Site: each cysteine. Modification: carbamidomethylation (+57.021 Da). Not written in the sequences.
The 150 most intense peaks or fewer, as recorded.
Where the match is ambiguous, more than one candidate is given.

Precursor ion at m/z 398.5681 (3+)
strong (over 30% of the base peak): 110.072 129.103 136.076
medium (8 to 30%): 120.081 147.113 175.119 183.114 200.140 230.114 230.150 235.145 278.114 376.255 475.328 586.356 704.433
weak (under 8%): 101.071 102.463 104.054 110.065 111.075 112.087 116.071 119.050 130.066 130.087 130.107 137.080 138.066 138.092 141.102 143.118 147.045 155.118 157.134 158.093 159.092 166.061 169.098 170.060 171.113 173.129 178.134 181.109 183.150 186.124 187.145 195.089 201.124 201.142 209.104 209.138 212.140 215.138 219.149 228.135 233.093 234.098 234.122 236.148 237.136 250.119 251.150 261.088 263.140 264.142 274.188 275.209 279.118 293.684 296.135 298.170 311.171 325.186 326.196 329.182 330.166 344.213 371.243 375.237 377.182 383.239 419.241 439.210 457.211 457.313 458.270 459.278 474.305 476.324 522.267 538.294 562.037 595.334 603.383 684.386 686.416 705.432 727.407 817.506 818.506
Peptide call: VYNLTQVTKK
Confidence in the match: almost certain, 99%
Chemical formula: C54H92N14O16 | Calculated mass: 1192.6816 Da | Precursor error: +0.8 ppm | Explained intensity: 49% | Bond coverage: 8 of 9 | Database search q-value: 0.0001 | From protein: Ribosome assembly factor mrt4 (mrt4, Q7S302) | Protein positions: 9-18 | Neutral mass: 1192.682 Da | Order not fixed by the main ion series: V1-Y2
Peak labels: [(147.113, "y1+ +K"), (275.209, "y2+ +K"), (376.255, "y3+ +T"), (475.328, "y4+ +V"), (603.383, "y5+ +Q"), (704.433, "y6+ +T"), (817.506, "y7+ +L"), (263.140, "b2+ +VY"), (377.182, "b3+ +N"), (129.103, "y1-H2O+"), (130.087, "y1-NH3+"), (457.313, "y4-H2O+"), (586.356, "y5-NH3+"), (293.684, "y5-NH3++"), (686.416, "y6-H2O+"), (235.145, "a2+"), (311.171, "int NLT-H2O"), (329.182, "int NLT"), (101.071, "Q immonium"), (136.076, "Y immonium"), (130.107, "y1-H2O+ M+1"), (137.080, "Y immonium M+1"), (236.148, "a2+ M+1"), (264.142, "b2+ M+1"), (705.432, "y6+ M+1"), (818.506, "y7+ M+1")]

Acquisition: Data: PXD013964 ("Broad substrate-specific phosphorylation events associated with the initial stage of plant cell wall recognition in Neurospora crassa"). The biological source of the sample is Neurospora crassa. Sample details: strain: FGSC 2489; genotype: wild type; medium: Vogel's salts, pre-grown on 2% sucrose; treatment: D-xylose; dose: 2 mM; time: 2 minute. The digestion used trypsin. Instrument = Q Exactive.